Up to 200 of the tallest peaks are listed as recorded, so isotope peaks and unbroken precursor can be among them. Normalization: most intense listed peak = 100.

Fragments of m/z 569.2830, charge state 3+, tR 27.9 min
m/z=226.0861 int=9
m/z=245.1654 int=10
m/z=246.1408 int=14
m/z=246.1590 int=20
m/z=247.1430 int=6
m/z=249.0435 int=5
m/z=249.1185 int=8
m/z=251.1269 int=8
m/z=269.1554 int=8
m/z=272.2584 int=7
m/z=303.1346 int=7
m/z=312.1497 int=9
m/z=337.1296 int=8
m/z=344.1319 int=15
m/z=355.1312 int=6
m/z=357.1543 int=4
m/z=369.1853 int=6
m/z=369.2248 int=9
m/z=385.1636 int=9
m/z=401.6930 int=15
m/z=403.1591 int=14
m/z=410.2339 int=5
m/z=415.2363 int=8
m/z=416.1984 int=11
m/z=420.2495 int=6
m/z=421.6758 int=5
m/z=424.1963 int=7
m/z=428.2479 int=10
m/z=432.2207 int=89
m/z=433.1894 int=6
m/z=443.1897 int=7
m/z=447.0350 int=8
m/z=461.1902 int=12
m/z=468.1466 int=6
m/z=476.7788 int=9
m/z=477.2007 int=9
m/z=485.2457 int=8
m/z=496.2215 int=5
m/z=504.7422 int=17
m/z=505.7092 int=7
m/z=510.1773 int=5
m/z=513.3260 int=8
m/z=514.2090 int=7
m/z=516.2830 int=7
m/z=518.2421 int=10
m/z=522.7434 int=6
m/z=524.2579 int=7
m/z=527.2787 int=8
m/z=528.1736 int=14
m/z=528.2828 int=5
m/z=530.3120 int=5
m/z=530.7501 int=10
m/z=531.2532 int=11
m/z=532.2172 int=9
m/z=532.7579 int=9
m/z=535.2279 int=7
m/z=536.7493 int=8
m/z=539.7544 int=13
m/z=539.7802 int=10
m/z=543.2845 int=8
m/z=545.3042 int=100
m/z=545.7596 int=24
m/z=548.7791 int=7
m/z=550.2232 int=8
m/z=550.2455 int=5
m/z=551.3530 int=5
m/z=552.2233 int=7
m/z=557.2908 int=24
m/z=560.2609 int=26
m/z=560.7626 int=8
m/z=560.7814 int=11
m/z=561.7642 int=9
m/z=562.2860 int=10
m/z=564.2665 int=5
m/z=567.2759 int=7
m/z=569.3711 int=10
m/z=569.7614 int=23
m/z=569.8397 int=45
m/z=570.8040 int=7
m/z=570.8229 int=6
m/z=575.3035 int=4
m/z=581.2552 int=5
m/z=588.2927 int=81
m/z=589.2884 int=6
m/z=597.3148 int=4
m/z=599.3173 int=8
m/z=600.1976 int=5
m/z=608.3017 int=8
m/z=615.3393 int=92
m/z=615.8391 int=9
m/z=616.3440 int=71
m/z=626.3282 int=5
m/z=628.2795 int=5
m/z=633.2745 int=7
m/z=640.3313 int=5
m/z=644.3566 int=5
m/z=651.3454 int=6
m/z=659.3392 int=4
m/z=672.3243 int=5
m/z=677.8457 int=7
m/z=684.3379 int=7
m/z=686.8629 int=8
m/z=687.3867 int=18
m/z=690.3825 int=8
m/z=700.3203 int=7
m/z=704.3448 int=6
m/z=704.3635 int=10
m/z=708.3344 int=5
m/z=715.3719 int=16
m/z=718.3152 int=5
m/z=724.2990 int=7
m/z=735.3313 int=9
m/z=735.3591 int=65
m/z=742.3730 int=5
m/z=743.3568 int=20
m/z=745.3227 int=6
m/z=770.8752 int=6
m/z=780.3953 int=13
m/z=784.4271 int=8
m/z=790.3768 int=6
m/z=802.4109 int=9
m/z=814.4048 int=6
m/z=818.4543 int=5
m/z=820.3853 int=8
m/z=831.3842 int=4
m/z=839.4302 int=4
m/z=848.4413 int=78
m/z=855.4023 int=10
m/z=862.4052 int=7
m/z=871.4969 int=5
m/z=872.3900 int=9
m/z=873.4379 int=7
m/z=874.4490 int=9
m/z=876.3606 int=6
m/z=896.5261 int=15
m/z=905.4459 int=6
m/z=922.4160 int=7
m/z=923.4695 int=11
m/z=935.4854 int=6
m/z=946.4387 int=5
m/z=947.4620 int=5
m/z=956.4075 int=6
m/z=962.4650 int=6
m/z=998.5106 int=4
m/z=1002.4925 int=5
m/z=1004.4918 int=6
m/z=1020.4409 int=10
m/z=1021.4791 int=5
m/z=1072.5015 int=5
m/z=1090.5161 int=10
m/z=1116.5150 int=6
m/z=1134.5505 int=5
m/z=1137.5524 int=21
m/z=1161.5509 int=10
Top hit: FEAEKVEADAALGEAR (confident, 99%)
Formula: C73H116N20O27
Theoretical neutral mass: 1704.8319 Da
Precursor error: -2.8 ppm
Intensity explained: 25%
Bond coverage: 10 of 15
Protein match: Chromosome partition protein Smc (smc, B8GZ28)
Protein positions: 713-728
Species: Caulobacter vibrioides
Explained peaks:
- 246.1590: y2
- 249.1185: a2
- 432.2207: y4
- 477.2007: b4
- 536.7493: b10-H2O++
- 545.3042: y5
- 545.7596: b10++
- 599.3173: y6-NH3
- 615.3393: y12++
- 615.8391: y12++ isotope
- 687.3867: y7
- 704.3635: b6
- 715.3719: y14++
- 770.8752: y15-H2O++
- 802.4109: y8
- 873.4379: y9
- 1002.4925: y10
- 1072.5015: b10-H2O
- 1090.5161: b10
- 1161.5509: b11

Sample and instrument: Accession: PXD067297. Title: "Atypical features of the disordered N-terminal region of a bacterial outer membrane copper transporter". This one is from Caulobacter vibrioides NA1000. Experimental condition: strain: NA1000; medium: PYE. Protease used: trypsin. Recorded on timsTOF Pro.